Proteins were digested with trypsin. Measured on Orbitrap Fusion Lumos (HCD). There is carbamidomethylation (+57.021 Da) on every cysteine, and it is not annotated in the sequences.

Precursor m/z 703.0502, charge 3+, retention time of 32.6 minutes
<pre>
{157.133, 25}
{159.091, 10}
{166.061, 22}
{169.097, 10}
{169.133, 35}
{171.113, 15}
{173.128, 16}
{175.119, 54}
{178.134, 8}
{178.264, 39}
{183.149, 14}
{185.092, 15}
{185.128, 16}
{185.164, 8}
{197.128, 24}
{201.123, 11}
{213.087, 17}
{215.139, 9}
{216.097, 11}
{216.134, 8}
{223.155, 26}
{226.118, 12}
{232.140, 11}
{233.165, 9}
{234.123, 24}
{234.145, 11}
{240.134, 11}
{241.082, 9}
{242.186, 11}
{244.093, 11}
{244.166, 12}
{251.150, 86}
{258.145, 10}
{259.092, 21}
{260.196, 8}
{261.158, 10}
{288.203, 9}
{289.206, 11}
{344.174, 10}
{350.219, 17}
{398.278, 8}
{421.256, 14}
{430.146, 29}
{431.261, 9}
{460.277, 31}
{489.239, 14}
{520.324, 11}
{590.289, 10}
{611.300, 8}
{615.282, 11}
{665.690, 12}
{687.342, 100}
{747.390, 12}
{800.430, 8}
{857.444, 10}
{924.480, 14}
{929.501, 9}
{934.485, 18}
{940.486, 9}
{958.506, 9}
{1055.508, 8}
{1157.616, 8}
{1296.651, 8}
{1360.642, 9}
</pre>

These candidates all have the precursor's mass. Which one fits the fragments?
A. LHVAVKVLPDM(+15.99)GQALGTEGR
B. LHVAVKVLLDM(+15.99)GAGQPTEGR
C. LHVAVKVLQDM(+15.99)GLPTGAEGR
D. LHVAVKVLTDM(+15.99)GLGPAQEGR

The answer is C. Matched b and y fragment ions: 7 for A, 9 for B, 13 for C and 8 for D.

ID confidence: 99%
Annotated peaks:
  175.12 y1
  232.14 y2
  489.24 y5
  590.29 y6
  687.34 y7
  344.17 y7^2
  800.43 y8
  857.44 y9
  1360.64 y13
  251.15 b2
  350.22 b3
  421.26 b4
  520.32 b5
  940.49 y10-CH4SO
  1055.51 y11-CH4SO
  615.28 y12-H2O^2
  1296.65 y13-CH4SO
  929.50 b18-H2O^2
  958.51 b19-NH3^2
  223.16 a2
  398.28 VAVK internal